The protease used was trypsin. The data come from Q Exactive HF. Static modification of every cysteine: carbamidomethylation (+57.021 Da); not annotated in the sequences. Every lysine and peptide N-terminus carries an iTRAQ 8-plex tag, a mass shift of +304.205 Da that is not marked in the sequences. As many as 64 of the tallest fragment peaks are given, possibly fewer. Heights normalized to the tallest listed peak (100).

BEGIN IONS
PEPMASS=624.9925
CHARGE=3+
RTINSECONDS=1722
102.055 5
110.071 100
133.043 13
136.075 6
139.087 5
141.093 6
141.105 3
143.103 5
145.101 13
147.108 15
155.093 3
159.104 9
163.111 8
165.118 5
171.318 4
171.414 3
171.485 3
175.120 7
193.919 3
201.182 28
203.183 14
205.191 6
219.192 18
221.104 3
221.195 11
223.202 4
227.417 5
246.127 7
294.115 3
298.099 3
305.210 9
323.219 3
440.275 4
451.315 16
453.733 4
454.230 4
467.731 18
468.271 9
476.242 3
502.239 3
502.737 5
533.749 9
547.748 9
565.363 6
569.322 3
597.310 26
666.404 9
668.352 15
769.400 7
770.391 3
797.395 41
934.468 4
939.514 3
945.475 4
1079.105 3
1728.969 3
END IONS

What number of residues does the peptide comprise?
A total of 10 residues.

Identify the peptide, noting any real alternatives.
#1 YEAEHCLTNK (almost certain)

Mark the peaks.
451.315: y1
565.363: y2
666.404: y3
939.514: y5
468.271: b1
597.310: b2
668.352: b3
797.395: b4
934.468: b5
467.731: b5++
547.748: b6++
440.275: a1
569.322: a2
769.400: a4
102.055: E immonium
110.071: H immonium
133.043: C(cam) immonium
136.075: Y immonium
305.210: intact tag

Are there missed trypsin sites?
None present.